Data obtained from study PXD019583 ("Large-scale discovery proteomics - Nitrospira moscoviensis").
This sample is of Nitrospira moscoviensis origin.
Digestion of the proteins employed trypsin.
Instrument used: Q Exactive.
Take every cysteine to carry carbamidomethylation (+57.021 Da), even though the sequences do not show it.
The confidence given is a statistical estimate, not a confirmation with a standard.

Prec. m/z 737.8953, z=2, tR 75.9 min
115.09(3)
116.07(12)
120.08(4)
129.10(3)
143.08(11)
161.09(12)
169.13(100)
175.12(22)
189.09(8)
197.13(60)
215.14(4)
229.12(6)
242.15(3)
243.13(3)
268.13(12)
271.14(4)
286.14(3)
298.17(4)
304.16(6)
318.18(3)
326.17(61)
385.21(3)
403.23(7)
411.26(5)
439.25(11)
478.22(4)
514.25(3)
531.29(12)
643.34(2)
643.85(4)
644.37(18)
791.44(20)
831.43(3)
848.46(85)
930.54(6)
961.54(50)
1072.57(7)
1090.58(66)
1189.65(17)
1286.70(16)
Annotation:
mz,ion
120.08,imm(F)
161.09,a2
169.13,PV-CO internal
175.12,y1
189.09,b2
197.13,PV internal
215.14,EL-CO internal
229.12,VE internal
242.15,LQ internal
243.13,EL internal
268.13,b3-H2O
286.14,b3
298.17,TPV internal
304.16,y2
318.18,LGF internal
326.17,PVE internal
385.21,b4
403.23,y3
439.25,PVEL internal
514.25,b5
531.29,y4
643.34,PVELGF internal
643.85,y11 2+
644.37,y5
791.44,y6
848.46,y7
961.54,y8
1072.57,b10
1090.58,y9
1189.65,y10
1286.70,y11
Ranking:
#1 STPVELGFLQVER (99%)
Modifications: none; Molecular formula: C66H107N17O21; Theoretical neutral mass: 1473.7827 Da; Backbone bonds with an ion: 11 of 12; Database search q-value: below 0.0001; Protein: Transcription termination/antitermination protein NusG (nusG, A0A0K2G9J3); Position in protein: 165-177